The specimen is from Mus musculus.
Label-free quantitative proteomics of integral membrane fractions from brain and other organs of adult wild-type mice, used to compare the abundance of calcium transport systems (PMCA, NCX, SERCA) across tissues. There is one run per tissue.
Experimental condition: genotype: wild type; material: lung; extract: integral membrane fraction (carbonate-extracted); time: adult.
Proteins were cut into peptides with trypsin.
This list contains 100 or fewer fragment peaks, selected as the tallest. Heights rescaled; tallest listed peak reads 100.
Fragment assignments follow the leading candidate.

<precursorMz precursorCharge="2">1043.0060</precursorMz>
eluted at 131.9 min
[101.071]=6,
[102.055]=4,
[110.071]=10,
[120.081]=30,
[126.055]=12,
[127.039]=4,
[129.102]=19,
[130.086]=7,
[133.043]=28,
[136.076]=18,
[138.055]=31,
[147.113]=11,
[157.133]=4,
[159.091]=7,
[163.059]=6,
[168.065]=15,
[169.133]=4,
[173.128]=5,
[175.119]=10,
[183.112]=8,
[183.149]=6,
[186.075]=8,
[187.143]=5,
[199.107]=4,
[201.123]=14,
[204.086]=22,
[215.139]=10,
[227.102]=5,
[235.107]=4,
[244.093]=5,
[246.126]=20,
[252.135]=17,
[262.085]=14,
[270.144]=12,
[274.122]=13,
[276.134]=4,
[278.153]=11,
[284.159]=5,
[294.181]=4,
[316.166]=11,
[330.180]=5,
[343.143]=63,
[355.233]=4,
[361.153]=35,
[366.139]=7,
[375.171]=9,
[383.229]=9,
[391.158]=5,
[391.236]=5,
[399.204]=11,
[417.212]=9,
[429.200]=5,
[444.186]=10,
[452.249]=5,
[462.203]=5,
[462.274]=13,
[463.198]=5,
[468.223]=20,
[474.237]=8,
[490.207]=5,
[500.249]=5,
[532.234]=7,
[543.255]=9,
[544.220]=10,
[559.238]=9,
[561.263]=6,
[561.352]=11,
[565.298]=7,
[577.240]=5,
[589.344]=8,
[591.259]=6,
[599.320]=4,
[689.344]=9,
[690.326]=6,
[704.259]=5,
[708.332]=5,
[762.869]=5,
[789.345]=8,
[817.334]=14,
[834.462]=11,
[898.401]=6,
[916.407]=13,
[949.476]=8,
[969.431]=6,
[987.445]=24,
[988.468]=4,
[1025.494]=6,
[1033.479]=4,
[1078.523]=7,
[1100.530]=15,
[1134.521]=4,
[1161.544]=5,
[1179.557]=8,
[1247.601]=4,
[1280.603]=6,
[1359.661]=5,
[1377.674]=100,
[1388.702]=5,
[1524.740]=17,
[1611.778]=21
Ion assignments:
  1377.674 y12
  343.143 b3-H2O
  361.153 b3
  120.081 Imm-F
  133.043 Imm-C(cam)
  1611.778 y14
  246.126 internal C[Carbamidomethyl]I-CO
  129.102 y1-H2O
  1524.740 y13
  262.085 internal TC[Carbamidomethyl]
  201.123 b2
  462.274 y4
  274.122 internal C[Carbamidomethyl]I
  147.113 y1
  278.153 y2
  561.352 y5
  316.166 internal AIM
  834.462 y7
  544.220 internal PTTED
  689.344 y12^2+
  375.171 internal TC[Carbamidomethyl]I
  543.255 b5-H2O
  949.476 y8
  1179.557 y10
  183.112 b2-H2O
  474.237 b4
  130.086 y1-NH3
  1078.523 y9
  1280.603 y11
  561.263 b5
  690.326 b6-H2O
  704.259 internal PTTEDC[Carbamidomethyl]
  1161.544 y10-H2O
  391.236 y3
  1359.661 y12-H2O
  173.128 a2
  462.203 internal TC[Carbamidomethyl]IS
  762.869 y13^2+
  708.332 b6
  429.200 internal PTTE
  199.107 internal PT
  102.055 Imm-E
  235.107 internal SF
Peptide call: VTC[Carbamidomethyl]ISFPTTEDC[Carbamidomethyl]IVAIMK
Estimated confidence: near certain, 99%
Modifications: carbamidomethylation on C3 and carbamidomethylation on C12; Matched intensity: 55%; Backbone bonds with an ion: 15 of 17; Organism: Mus musculus; Precursor neutral mass: 2083.997 Da